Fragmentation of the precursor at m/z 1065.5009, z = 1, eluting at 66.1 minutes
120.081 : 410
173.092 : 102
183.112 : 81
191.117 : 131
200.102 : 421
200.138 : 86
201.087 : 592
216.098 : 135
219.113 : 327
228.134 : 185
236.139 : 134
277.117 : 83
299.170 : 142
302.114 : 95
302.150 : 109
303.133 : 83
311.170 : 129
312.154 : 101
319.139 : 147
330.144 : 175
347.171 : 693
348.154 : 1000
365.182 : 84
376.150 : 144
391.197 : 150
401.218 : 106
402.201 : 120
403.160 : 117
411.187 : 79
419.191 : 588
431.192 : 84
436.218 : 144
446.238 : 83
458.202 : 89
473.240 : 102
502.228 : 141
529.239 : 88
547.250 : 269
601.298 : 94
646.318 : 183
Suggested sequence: AEFAQVTNW (0.99)
Elemental formula: C49H68N12O15; Error: +0.9 ppm; Bond coverage: 6 of 8; Protein match: Aladin (AAAS, Q9NRG9)
Peaks accounted for: 120.081 -> immonium F; 173.092 -> a2; 191.117 -> int(FA-CO); 200.102 -> int(AQ); 200.138 -> int(QV-CO); 201.087 -> b2; 216.098 -> int(TN); 219.113 -> int(FA); 228.134 -> int(QV); 277.117 -> int(EF); 299.170 -> int(AQV); 319.139 -> y2; 347.171 -> int(FAQ); 348.154 -> b3; 391.197 -> a4; 419.191 -> b4; 446.238 -> int(FAQV); 502.228 -> y4-NH3; 529.239 -> b5-H2O; 547.250 -> b5; 646.318 -> b6

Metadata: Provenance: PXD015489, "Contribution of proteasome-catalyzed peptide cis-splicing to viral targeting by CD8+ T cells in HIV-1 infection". The material is from Homo sapiens. Protease digestion: not performed. These spectra were measured on Orbitrap Fusion Lumos.